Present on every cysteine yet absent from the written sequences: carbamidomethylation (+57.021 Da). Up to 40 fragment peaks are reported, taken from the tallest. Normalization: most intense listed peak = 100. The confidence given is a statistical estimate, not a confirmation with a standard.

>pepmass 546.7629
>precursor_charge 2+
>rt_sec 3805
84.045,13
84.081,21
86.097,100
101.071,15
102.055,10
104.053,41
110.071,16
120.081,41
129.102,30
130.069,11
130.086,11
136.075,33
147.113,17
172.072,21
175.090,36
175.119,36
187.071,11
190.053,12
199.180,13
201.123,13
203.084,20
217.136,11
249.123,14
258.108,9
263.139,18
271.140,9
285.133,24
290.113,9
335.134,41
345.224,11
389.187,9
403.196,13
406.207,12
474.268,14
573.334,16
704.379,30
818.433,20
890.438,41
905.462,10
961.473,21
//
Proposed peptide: MAGEMVEGLR
Conf.: 99%
Modified residues: none
Formula: C44H77N13O15S2
Theoretical neutral mass: 1091.5104 Da
Explained intensity: 48%
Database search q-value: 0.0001
Measured neutral mass: 1091.511 Da
Order not fixed by the main ion series: G3-E4, G8-L9
Explained peaks:
m/z 84.045: E-H2O immonium
m/z 86.097: L/I immonium
m/z 102.055: E immonium
m/z 104.053: M immonium
m/z 175.090: a2
m/z 175.119: y1
m/z 187.071: int GE
m/z 203.084: b2
m/z 258.108: int AGE
m/z 345.224: y3
m/z 474.268: y4
m/z 573.334: y5
m/z 704.379: y6
m/z 890.438: y8
m/z 961.473: y9

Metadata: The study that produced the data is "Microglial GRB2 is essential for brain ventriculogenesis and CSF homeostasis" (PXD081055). The sample was obtained from Mus musculus. Protein digestion was performed with trypsin. Instrument used: Q Exactive Plus. Fragmentation used: HCD.